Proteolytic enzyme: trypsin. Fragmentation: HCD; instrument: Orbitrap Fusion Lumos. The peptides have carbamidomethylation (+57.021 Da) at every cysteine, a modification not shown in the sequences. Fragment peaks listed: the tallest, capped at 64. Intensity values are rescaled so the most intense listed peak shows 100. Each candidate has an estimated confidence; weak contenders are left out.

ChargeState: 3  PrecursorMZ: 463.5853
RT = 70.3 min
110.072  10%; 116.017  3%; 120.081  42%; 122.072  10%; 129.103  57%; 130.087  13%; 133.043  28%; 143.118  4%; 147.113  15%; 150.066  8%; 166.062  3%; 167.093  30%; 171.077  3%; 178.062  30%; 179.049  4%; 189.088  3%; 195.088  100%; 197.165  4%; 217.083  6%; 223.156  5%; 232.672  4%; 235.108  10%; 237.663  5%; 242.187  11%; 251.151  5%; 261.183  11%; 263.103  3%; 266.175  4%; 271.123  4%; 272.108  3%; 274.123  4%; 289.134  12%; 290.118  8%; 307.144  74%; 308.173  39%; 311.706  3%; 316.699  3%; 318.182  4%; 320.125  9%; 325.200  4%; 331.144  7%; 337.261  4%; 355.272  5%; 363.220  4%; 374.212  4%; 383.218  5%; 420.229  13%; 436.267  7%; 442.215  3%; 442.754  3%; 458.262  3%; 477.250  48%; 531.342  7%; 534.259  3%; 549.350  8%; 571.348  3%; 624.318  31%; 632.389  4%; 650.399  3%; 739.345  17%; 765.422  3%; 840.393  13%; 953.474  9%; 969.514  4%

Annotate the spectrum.
y(1)+ +K at 147.113, y(2)+ +C at 307.144, y(3)+ +L at 420.229, y(4)+ +G at 477.250, y(5)+ +F at 624.318, y(6)+ +D at 739.345, y(7)+ +T at 840.393, y(8)+ +I at 953.474, b(2)+ +GH at 195.088, b(3)+ +I at 308.173, b(4)+ +K at 436.267, b(5)+ +I at 549.350, b(6)+ +T at 650.399, b(7)+ +D at 765.422, b(7)++ at 383.218, b(9)+ +FG at 969.514, y(1)-H2O+ at 129.103, y(1)-NH3+ at 130.087, y(2)-H2O+ at 289.134, y(2)-NH3+ at 290.118, b(5)-H2O+ at 531.342, b(5)-H2O++ at 266.175, b(6)-H2O+ at 632.389, b(6)-H2O++ at 316.699, b(7)-H2O++ at 374.212, a(2)+ at 167.093, internal TD-CO at 189.088, internal TD at 217.083, internal HI-CO at 223.156, internal DF-CO at 235.108, internal IK at 242.187, internal HI at 251.151, internal DF at 263.103, internal LC at 274.123, internal FGL at 318.182, internal DFG at 320.125, internal GLC at 331.144, internal IKI at 355.272, internal KITD at 458.262, Imm-H at 110.072, Imm-F at 120.081, Imm-C(cam) at 133.043

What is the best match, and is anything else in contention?
GHIKITDFGLCK
Probability: 0.98
Alternative assignments: none